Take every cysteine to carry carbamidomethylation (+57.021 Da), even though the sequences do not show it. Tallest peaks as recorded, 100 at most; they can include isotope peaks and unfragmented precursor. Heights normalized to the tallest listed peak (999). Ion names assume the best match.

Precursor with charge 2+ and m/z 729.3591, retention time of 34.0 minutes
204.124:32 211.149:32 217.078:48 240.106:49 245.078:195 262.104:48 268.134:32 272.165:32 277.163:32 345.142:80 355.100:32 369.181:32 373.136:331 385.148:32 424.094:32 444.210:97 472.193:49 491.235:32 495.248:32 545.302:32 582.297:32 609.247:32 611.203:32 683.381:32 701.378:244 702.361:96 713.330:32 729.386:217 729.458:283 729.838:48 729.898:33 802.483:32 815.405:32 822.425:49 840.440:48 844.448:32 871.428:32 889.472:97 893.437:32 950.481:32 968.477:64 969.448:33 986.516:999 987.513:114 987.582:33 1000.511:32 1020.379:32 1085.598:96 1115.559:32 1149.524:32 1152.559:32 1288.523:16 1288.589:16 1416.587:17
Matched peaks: 701.378 (y6), 889.472 (y8 +ST), 986.516 (y9 +P), 1085.598 (y10 +V), 245.078 (b2 +DE), 373.136 (b3 +Q), 683.381 (y6-H2O), 217.078 (a2), 345.142 (a3), 987.513 (y9 13C)
Top hit: DEQVPSTPISEQK
Est. probability: 90%
Alternative assignments: none close
PTMs: none | Elemental formula: C61H100N16O25 | Precursor error: -0.6 ppm | Explained intensity: 52% | Bond coverage: 5 of 12 | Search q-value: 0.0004

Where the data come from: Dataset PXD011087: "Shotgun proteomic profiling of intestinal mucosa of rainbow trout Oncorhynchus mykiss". Biological source: Oncorhynchus mykiss. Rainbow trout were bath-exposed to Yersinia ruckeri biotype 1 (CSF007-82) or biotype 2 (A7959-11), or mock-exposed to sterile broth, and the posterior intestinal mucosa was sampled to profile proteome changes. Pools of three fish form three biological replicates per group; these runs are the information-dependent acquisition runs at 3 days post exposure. Conditions of this sample: material: posterior intestinal mucosa; treatment: Yersinia ruckeri biotype 2 (A7959-11) bath exposure; time: 3 days post exposure; extract: FASP tryptic digest. Enzyme used for proteolysis: trypsin. Measurements were performed with TripleTOF 5600 as the instrument.